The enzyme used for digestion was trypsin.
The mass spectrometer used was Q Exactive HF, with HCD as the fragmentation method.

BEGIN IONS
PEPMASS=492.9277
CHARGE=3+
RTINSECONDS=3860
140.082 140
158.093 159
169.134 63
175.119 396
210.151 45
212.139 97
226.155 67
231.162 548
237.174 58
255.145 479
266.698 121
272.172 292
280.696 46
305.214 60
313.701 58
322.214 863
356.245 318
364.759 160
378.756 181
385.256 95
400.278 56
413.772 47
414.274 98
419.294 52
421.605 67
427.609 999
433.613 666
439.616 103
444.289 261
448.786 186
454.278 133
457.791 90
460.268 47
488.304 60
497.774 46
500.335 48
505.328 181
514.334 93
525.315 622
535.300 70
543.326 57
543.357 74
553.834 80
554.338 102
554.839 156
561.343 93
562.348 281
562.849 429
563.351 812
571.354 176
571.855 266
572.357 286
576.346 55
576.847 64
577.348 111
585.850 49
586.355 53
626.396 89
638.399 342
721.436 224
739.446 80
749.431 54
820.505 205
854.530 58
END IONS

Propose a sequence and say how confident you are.
* (tmtpro)-RVT(ph)IAS(ph)LPR (99%)

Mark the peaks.
158.09 = y1-NH3, 175.12 = y1, 231.16 = b1(2+), 255.15 = y2-NH3, 272.17 = y2, 280.70 = b2(2+), 305.21 = cleaved tag, 322.21 = b3-H3PO4(2+), 378.76 = b4-H3PO4(2+), 385.26 = y3, 414.27 = b5-H3PO4(2+), 454.28 = y4-H3PO4, 460.27 = precursor-H3PO4(3+), 497.77 = b6-H3PO4(2+), 525.32 = y5-H3PO4, 543.36 = b2-NH3, 638.40 = y6-H3PO4

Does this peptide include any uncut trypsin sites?
Cleavage was missed after R1, for a total of 1.